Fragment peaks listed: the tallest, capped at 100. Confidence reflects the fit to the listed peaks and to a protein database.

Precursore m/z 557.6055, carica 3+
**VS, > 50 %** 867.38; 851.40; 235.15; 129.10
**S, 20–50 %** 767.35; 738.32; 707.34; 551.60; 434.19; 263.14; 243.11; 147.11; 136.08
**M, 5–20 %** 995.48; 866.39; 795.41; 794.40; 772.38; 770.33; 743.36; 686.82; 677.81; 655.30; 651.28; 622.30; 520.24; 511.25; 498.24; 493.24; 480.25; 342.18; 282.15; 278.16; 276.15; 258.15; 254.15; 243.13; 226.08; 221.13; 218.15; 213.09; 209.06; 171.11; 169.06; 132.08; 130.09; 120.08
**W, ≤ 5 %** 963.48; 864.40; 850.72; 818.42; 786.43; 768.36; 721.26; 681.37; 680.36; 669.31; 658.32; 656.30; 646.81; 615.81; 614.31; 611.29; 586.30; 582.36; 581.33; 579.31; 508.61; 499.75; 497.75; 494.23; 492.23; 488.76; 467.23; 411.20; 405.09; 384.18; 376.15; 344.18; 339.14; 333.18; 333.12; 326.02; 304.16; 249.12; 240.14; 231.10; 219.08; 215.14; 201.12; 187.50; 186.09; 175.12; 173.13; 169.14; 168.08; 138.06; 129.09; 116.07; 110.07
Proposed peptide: QGLETFKPDYSEQ(deam)K (confidence 99%)
Chemical formula: C74H111N17O27; Calculated mass: 1669.7835 Da; Share of listed intensity explained: 46%; Backbone bonds with an ion: 10 of 13; From protein: FMR1-interacting protein NUFIP2 (NUFIP2, Q7Z417); Organism: Homo sapiens; Order not fixed by the main ion series: Q1-G2, T5-F6, S11-E12
Assignments:
y1: 147.11
y2: 276.15
y4: 492.23
y5: 655.30
y6: 770.33
y7: 867.38
y7++: 434.19
y8: 995.48
y8++: 498.24
y10++: 622.30
y11++: 686.82
y12++: 743.36
b2: 186.09
y1-H2O: 129.10
y1-NH3: 130.09
y2-H2O: 258.15
y11-H2O++: 677.81
b2-H2O: 168.08
b2-NH3: 169.06
b3-NH3: 282.15
b4-NH3: 411.20
b5-H2O: 511.25
b6-H2O: 658.32
b7-H2O: 786.43
b9-H2O++: 499.75
p-H2O+++: 551.60
immonium F: 120.08
immonium Y: 136.08

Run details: The sample comes from Homo sapiens. Enzymatic digestion was performed using trypsin. The fragments were produced by HCD.